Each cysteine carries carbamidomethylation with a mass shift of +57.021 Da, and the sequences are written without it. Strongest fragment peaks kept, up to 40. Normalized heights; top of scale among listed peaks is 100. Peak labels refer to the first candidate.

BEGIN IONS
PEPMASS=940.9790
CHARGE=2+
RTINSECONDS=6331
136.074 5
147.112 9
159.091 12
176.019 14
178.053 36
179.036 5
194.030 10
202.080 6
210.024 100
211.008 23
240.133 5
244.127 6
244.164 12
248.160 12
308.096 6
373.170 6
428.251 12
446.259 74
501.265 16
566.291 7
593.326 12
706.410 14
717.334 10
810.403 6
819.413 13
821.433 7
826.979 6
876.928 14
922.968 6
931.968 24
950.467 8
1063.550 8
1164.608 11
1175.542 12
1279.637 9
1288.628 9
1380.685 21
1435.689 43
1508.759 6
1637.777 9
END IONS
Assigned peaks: y1 +K = 147.112, y2 +T = 248.160, y4 +PT = 446.259, y5 +F = 593.326, y6 +L = 706.410, y7 +D = 821.433, y10 +TLE = 1164.608, y11 +D = 1279.637, y12 +T = 1380.685, y14²⁺ +EK = 819.413, y15²⁺ +D = 876.928, b2 +KD = 244.127, b3 +E = 373.170, b4 +K = 501.265, b6 +TD = 717.334, b10 = 1175.542, b11 +L = 1288.628, b12 +F = 1435.689, y4-H2O = 428.251, y14-H2O²⁺ = 810.403, precursor-H2O²⁺ = 931.968
Candidates:
1. KDEKTDTLEDLFPTTK (prob. 0.99)
Theoretical neutral mass: 1879.9415 Da
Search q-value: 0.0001
Taxon: Homo sapiens
Measured neutral mass: 1879.943 Da
Stretches of unproven order: T7-E9, P13-T14

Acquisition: Species listed for the study: Homo sapiens and Mus musculus. Proteolysis was carried out with trypsin. Acquired on Q Exactive.